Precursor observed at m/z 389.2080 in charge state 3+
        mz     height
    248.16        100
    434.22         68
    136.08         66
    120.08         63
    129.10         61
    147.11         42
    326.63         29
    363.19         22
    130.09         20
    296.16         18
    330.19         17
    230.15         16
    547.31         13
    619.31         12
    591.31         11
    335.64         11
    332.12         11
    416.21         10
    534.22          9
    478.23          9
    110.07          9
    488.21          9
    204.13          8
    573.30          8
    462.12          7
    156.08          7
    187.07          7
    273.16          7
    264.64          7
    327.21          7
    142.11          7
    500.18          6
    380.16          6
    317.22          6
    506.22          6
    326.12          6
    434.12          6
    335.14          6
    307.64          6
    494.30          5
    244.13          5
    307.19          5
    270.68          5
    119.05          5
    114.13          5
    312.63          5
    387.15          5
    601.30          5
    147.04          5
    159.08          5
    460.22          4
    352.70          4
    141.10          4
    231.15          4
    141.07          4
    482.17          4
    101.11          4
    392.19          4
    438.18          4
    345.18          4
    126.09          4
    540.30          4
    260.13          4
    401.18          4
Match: [Formyl]-LKDSFLADTK (possible); LKDS[Formyl]FLADTK (unlikely); LK[Formyl]DSFLADTK (unlikely)
Observed mass: 1164.602 Da
Assigned peaks, taking the likeliest candidate: {"imm K": 101.11, "imm F": 120.08, "y1-H2O": 129.10, "y1-NH3": 130.09, "y1": 147.11, "int. AD-CO": 159.08, "int. AD": 187.07, "y2-H2O": 230.15, "int. KD": 244.13, "y2": 248.16, "y3-H2O": 345.18, "y3": 363.19, "y4-H2O": 416.21, "y4": 434.22, "int. KDSF": 478.23, "y5": 547.31, "a5": 591.31, "b5-H2O": 601.30, "b5": 619.31}

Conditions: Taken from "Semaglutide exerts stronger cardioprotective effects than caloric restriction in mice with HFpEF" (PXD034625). The sample comes from Mus musculus. The sample: material: blood plasma. Digest: trypsin. Fragmentation | HCD.